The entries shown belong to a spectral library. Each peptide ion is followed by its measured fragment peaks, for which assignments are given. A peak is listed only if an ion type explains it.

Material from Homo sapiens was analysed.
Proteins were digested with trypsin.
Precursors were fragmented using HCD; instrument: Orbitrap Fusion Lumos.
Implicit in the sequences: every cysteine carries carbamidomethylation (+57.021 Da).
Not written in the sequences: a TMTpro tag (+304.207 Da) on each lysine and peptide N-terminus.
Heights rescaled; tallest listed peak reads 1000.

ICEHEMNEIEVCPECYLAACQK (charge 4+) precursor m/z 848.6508
Peak: 136.076, Intensity: 397 [Y immonium]
Peak: 199.108, Intensity: 88 [internal-PE-CO]
Peak: 227.102, Intensity: 186 [internal-PE]
Peak: 289.096, Intensity: 50 [internal-CQ]
Peak: 305.214, Intensity: 67 [whole tag]
Peak: 370.208, Intensity: 153 [y(3)^2]
Peak: 387.133, Intensity: 377 [internal-CPE]
Peak: 437.185, Intensity: 48 [internal-CYL]
Peak: 451.320, Intensity: 641 [y(1)]
Peak: 487.240, Intensity: 70 [b(5)^2]
Peak: 487.742, Intensity: 71 [b(5)^2 M+1]
Peak: 547.164, Intensity: 51 [internal-CPEC]
Peak: 550.196, Intensity: 72 [internal-PECY]
Peak: 552.761, Intensity: 50 [b(6)^2]
Peak: 562.352, Intensity: 142 [y(2)-NH3]
Peak: 579.379, Intensity: 386 [y(2)]
Peak: 609.782, Intensity: 99 [b(7)^2]
Peak: 674.303, Intensity: 578 [b(8)^2]
Peak: 707.372, Intensity: 57 [b(3)]
Peak: 730.845, Intensity: 414 [b(9)^2]
Peak: 739.410, Intensity: 493 [y(3)]
Peak: 786.860, Intensity: 52 [b(10)-NH3^2]
Peak: 795.367, Intensity: 1000 [b(10)^2]
Peak: 810.447, Intensity: 526 [y(4)]
Peak: 835.896, Intensity: 52 [b(11)-H2O^2]
Peak: 836.395, Intensity: 87 [b(11)-NH3^2]
Peak: 844.427, Intensity: 52 [b(4)]
Peak: 844.901, Intensity: 548 [b(11)^2]
Peak: 845.402, Intensity: 625 [b(11)^2 M+1]
Peak: 881.483, Intensity: 378 [y(5)]
Peak: 916.408, Intensity: 113 [b(12)-NH3^2]
Peak: 924.916, Intensity: 393 [b(12)^2]
Peak: 925.418, Intensity: 563 [b(12)^2 M+1]
Peak: 973.472, Intensity: 100 [b(5)]
Peak: 994.567, Intensity: 94 [y(6)]
Peak: 1037.963, Intensity: 53 [b(14)^2]
Peak: 1038.467, Intensity: 75 [b(14)^2 M+1]
Peak: 1104.508, Intensity: 63 [b(6)]
Peak: 1347.600, Intensity: 50 [b(8)]
Peak: 1460.682, Intensity: 65 [b(9)]
Peak: 1589.724, Intensity: 68 [b(10)]
Peak: 1688.792, Intensity: 52 [b(11)]
Chance of being right: 99%

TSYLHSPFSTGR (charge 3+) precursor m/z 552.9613
Peak: 110.071, Intensity: 967 [H immonium]
Peak: 136.076, Intensity: 144 [Y immonium]
Peak: 175.119, Intensity: 99 [y(1)]
Peak: 225.098, Intensity: 161 [internal-HS]
Peak: 305.214, Intensity: 137 [whole tag]
Peak: 406.263, Intensity: 73 [b(1)]
Peak: 420.220, Intensity: 91 [y(4)]
Peak: 435.714, Intensity: 111 [y(8)-H2O^2]
Peak: 453.755, Intensity: 85 [b(5)^2]
Peak: 454.256, Intensity: 89 [b(5)^2 M+1]
Peak: 493.295, Intensity: 236 [b(2)]
Peak: 497.271, Intensity: 77 [b(6)^2]
Peak: 546.958, Intensity: 72 [precursor-H2O^3]
Peak: 567.289, Intensity: 118 [y(5)]
Peak: 628.363, Intensity: 188 [a(3)]
Peak: 638.348, Intensity: 100 [b(3)-H2O]
Peak: 656.359, Intensity: 747 [b(3)]
Peak: 664.342, Intensity: 1000 [y(6)]
Peak: 741.448, Intensity: 139 [a(4)]
Peak: 751.373, Intensity: 598 [y(7)]
Peak: 769.443, Intensity: 775 [b(4)]
Peak: 870.422, Intensity: 90 [y(8)-H2O]
Peak: 888.432, Intensity: 169 [y(8)]
Chance of being right: 99%

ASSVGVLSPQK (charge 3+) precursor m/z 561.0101
Peak: 157.097, Intensity: 45 [internal-VG]
Peak: 198.123, Intensity: 19 [internal-PQ-CO]
Peak: 201.123, Intensity: 39 [internal-LS]
Peak: 226.118, Intensity: 58 [internal-PQ]
Peak: 281.680, Intensity: 61 [y(2)-NH3^2]
Peak: 290.193, Intensity: 23 [y(2)^2]
Peak: 305.214, Intensity: 65 [whole tag]
Peak: 330.206, Intensity: 64 [y(3)-NH3^2]
Peak: 338.720, Intensity: 541 [y(3)^2]
Peak: 376.252, Intensity: 79 [b(1)]
Peak: 382.236, Intensity: 58 [y(4)^2]
Peak: 451.321, Intensity: 504 [y(1)]
Peak: 463.284, Intensity: 62 [b(2)]
Peak: 522.320, Intensity: 19 [a(3)]
Peak: 532.305, Intensity: 76 [b(3)-H2O]
Peak: 550.316, Intensity: 217 [b(3)]
Peak: 579.379, Intensity: 240 [y(2)]
Peak: 621.390, Intensity: 41 [a(4)]
Peak: 631.374, Intensity: 36 [b(4)-H2O]
Peak: 649.385, Intensity: 141 [b(4)]
Peak: 676.432, Intensity: 617 [y(3)]
Peak: 706.406, Intensity: 1000 [b(5)]
Peak: 763.463, Intensity: 241 [y(4)]
Peak: 777.480, Intensity: 119 [a(6)]
Peak: 805.475, Intensity: 660 [b(6)]
Peak: 876.547, Intensity: 24 [y(5)]
Peak: 918.559, Intensity: 127 [b(7)]
Peak: 987.582, Intensity: 33 [b(8)-H2O]
Peak: 1005.591, Intensity: 57 [b(8)]
Chance of being right: 99%

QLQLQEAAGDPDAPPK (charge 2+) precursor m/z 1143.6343
Peak: 284.125, Intensity: 20 [internal-PDA]
Peak: 305.214, Intensity: 61 [whole tag]
Peak: 405.279, Intensity: 48 [a(1)]
Peak: 433.274, Intensity: 267 [b(1)]
Peak: 451.320, Intensity: 319 [y(1)]
Peak: 546.357, Intensity: 143 [b(2)]
Peak: 548.373, Intensity: 220 [y(2)]
Peak: 645.426, Intensity: 1000 [y(3)]
Peak: 674.416, Intensity: 341 [b(3)]
Peak: 716.463, Intensity: 340 [y(4)]
Peak: 787.500, Intensity: 151 [b(4)]
Peak: 887.565, Intensity: 31 [a(5)]
Peak: 915.560, Intensity: 151 [b(5)]
Peak: 928.543, Intensity: 397 [y(6)]
Peak: 1044.601, Intensity: 186 [b(6)]
Peak: 1100.596, Intensity: 53 [y(8)]
Peak: 1115.638, Intensity: 130 [b(7)]
Peak: 1171.628, Intensity: 57 [y(9)]
Peak: 1186.675, Intensity: 98 [b(8)]
Peak: 1187.678, Intensity: 102 [b(8) M+1]
Peak: 1242.662, Intensity: 25 [y(10)]
Peak: 1340.720, Intensity: 22 [b(10)-H2O]
Peak: 1341.715, Intensity: 28 [b(10)-H2O M+1]
Peak: 1358.725, Intensity: 219 [b(10)]
Peak: 1359.728, Intensity: 341 [b(10) M+1]
Peak: 1570.807, Intensity: 35 [b(12)]
Peak: 1641.835, Intensity: 32 [b(13)]
Peak: 1642.835, Intensity: 55 [b(13) M+1]
Chance of being right: 99%